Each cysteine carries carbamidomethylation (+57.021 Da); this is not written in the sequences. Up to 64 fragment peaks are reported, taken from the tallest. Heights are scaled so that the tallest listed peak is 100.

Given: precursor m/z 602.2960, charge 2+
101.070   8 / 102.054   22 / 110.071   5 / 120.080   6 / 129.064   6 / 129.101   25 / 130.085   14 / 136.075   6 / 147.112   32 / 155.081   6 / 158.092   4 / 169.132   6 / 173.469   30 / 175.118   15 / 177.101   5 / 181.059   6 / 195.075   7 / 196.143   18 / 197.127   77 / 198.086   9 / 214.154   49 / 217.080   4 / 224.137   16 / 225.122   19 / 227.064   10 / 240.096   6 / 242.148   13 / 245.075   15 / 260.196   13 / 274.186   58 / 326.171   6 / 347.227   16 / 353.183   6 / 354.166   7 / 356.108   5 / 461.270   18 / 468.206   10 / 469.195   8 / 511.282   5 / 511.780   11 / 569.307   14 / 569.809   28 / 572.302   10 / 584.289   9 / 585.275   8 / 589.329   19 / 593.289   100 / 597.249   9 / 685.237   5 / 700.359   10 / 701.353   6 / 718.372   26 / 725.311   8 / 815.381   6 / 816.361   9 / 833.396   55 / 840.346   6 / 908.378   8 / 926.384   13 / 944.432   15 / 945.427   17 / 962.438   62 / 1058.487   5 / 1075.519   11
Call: QLEDEQNSLK
Probability correct: 99%
Alternative assignments: -
Modifications: none
Molecular formula: C49H82N14O21
Monoisotopic mass: 1202.5779 Da
Precursor mass error: -0.4 ppm
Share of listed intensity explained: 63%
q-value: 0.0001
Measured neutral mass: 1202.577 Da
Stretches of unproven order: none
Assigned peaks: 101.070 a1 | 102.054 E immonium | 129.101 y1-H2O | 130.085 y1-NH3 | 147.112 y1 | 214.154 a2 | 217.080 internal ED-CO | 224.137 b2-H2O | 225.122 b2-NH3 | 227.064 internal ED-H2O | 242.148 b2 | 245.075 internal ED | 260.196 y2 | 347.227 y3 | 353.183 b3-H2O | 354.166 b3-NH3 | 461.270 y4 | 468.206 b4-H2O | 469.195 b4-NH3 | 572.302 y5-NH3 | 589.329 y5 | 593.289 precursor-H2O++ | 597.249 b5-H2O | 700.359 y6-H2O | 701.353 y6-NH3 | 718.372 y6 | 725.311 b6-H2O | 815.381 y7-H2O | 816.361 y7-NH3 | 833.396 y7 | 926.384 b8-H2O | 944.432 y8-H2O | 962.438 y8 | 1058.487 y9-NH3 | 1075.519 y9

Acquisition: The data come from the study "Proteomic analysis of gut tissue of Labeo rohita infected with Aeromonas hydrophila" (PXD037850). The sample is from Labeo rohita. Digestion: trypsin. Precursors were fragmented using HCD; instrument: Orbitrap Fusion.